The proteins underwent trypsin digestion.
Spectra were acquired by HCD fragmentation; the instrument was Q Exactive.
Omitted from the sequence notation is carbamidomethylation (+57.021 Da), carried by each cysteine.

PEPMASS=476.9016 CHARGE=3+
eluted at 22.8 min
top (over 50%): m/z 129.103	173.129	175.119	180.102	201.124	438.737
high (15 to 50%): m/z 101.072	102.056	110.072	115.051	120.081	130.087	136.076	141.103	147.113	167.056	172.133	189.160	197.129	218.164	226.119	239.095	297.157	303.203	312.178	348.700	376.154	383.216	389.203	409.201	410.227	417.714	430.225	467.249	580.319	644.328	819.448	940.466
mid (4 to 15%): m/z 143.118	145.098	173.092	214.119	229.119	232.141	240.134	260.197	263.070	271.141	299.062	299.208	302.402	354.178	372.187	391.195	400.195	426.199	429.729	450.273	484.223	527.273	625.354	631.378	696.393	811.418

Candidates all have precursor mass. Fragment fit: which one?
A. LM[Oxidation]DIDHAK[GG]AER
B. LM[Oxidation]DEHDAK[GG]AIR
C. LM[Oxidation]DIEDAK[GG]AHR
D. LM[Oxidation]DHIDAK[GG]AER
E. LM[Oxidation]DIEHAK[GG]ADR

C fits best. Matching the b and y ions to the spectrum gives 4 for A, 3 for B, 10 for C, 3 for D and 5 for E.

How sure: very strong
Identified fragments:
ion	m/z
y1	175.119
y3	383.216
imm(H)	110.072
imm(E)	102.056
b2-CH4SO	197.129
b3	376.154
y7	940.466
y2	312.178
y5(2+)	348.700
y5	696.393
y6	811.418
y4	625.354
y8(2+)	527.273